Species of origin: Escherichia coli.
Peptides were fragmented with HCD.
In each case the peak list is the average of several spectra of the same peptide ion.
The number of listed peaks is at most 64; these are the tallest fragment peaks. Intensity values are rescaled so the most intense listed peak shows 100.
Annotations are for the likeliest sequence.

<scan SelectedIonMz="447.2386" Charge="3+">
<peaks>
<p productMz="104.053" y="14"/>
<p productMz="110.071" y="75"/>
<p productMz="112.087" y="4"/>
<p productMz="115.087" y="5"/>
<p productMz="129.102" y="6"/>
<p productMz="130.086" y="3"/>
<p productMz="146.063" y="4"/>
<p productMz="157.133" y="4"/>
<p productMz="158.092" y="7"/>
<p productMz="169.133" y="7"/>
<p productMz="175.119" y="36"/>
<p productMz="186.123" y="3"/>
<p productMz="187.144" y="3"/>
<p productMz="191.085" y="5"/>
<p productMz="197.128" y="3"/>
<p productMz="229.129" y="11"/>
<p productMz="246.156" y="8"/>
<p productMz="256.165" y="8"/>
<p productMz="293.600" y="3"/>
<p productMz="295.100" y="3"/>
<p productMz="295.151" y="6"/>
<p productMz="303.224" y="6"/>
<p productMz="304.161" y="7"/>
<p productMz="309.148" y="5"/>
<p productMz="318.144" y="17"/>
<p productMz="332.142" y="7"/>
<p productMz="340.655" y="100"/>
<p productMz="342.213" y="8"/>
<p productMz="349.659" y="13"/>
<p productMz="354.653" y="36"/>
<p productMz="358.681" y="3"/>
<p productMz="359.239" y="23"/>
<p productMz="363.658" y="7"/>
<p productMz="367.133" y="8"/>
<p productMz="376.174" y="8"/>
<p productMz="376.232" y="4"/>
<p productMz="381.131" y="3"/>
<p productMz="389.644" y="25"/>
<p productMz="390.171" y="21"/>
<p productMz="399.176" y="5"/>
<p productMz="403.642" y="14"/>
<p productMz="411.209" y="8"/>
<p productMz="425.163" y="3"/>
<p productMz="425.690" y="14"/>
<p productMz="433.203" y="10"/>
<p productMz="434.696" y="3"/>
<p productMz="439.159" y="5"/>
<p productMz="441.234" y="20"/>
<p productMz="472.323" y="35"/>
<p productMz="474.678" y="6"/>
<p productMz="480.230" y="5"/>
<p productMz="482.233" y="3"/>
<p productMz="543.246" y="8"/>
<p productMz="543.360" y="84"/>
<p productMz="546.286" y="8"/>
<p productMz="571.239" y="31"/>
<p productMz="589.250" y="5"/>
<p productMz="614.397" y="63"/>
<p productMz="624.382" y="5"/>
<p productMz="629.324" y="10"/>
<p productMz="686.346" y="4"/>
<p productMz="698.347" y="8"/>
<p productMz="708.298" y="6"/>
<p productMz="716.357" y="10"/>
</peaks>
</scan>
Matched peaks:
175.119  y1
246.156  y2
359.239  y3
472.323  y4
543.360  y5
614.397  y6
376.232  y7^2+
589.250  b5
363.658  b6^2+
399.176  b7^2+
434.696  b8^2+
158.092  y1-NH3
229.129  y2-NH3
342.213  y3-NH3
411.209  b4-H2O
571.239  b5-H2O
708.298  b6-H2O
354.653  b6-H2O^2+
390.171  b7-H2O^2+
425.690  b8-H2O^2+
482.233  b9-H2O^2+
441.234  parent-H2O^3+
256.165  internal AAI
110.071  imm(H)
112.087  imm(R-NH3)
Top candidate: GGRT[Carbamidomethyl]C[Carbamidomethyl]HAAIIAR [99%]
Modified residues: carbamidomethylation on T4 and carbamidomethylation on C5
Molecular formula: C54H94N22O16S
Calculated monoisotopic mass: 1338.6939 Da
Explained intensity: 59%
Protein: Phosphoenolpyruvate synthase (ppsA, P23538)
Protein positions: 416-427
Organism: Escherichia coli
Residues the ladder does not order: G1-C5